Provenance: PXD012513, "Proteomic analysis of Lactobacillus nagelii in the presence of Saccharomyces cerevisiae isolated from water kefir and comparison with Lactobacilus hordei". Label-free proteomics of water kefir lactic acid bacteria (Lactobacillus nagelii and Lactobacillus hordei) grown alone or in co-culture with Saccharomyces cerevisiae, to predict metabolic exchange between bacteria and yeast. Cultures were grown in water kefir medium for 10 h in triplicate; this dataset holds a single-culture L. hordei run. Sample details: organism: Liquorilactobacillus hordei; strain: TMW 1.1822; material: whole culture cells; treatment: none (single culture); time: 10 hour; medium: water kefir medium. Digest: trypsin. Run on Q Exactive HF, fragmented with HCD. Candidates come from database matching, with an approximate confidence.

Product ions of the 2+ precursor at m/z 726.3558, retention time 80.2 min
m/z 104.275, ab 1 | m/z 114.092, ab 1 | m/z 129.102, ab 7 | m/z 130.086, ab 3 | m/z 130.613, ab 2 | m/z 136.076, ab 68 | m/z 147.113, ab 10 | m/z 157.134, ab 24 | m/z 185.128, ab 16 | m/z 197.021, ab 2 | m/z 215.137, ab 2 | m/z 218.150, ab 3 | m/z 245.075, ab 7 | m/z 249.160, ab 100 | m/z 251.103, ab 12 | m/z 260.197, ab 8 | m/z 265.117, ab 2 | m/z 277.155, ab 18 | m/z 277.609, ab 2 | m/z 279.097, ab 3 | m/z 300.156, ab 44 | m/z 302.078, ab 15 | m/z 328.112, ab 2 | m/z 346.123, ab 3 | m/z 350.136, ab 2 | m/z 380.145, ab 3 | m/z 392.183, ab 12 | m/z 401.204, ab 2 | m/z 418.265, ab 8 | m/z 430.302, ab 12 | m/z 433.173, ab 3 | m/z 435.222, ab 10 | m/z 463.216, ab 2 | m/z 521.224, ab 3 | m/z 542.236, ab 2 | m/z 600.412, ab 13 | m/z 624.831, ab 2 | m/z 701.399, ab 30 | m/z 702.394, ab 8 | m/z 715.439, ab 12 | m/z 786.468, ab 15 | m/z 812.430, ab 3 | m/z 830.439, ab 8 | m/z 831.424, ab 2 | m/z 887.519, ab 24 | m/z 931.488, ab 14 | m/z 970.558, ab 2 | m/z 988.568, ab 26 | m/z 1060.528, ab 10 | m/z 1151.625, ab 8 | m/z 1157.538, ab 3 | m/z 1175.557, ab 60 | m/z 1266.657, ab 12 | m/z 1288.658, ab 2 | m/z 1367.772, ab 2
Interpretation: YIDETEPWSLAK
How sure: very strong
Mods: none
Formula: C67H98N14O22
Precursor error: -0.7 ppm
Explained intensity: 62%
Protein: Methionine--tRNA ligase (metG, A0A3Q8C8S7)
Position in protein: 435-446
Species: Liquorilactobacillus hordei
Stretches of unproven order: Y1-I2, P7-W8, S9-L10
Peak assignments: 147.113 [y1], 218.150 [y2], 418.265 [y4], 701.399 [y6], 830.439 [y7], 931.488 [y8], 1060.528 [y9], 1175.557 [y10], 277.155 [b2], 392.183 [b3], 521.224 [b4], 129.102 [y1-H2O], 130.086 [y1-NH3], 812.430 [y7-H2O], 1157.538 [y10-H2O], 249.160 [a2], 157.134 [int LA-CO], 185.128 [int LA], 245.075 [int DE], 328.112 [int DET-H2O], 346.123 [int DET], 136.076 [immonium Y]